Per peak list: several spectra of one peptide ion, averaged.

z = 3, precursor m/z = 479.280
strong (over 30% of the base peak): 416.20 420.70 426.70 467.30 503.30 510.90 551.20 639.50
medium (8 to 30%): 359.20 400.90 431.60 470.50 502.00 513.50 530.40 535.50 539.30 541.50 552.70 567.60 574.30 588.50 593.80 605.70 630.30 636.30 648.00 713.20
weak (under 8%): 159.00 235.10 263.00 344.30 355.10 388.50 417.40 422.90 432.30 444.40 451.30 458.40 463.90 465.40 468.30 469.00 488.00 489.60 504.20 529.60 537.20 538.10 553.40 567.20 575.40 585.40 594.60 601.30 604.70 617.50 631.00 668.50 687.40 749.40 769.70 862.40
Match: ASPVPALILASGPSR 99%
Modifications: none
Formula: C64H110N18O19
Monoisotopic mass: 1434.8195 Da
Annotated peaks: b2 159.00, y7²⁺ 344.30, b4 355.10, y3 359.20, y8²⁺ 400.90, y4 416.20, y4+i 417.40, b9²⁺ 431.60, b10²⁺ 467.30, b11-H2O²⁺ 502.00, y5 503.30, y5+i 504.20, b11²⁺ 510.90, b12-H2O²⁺ 530.40, b12²⁺ 539.30, y11²⁺ 541.50, y6 574.30, y6+i 575.40, b7 636.30, y13²⁺ 639.50, y7 687.40, b8 749.40

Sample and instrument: Origin (species): Rattus norvegicus. The data were collected using CID fragmentation. Low-resolution MS/MS; allow 0.5 m/z on fragment masses.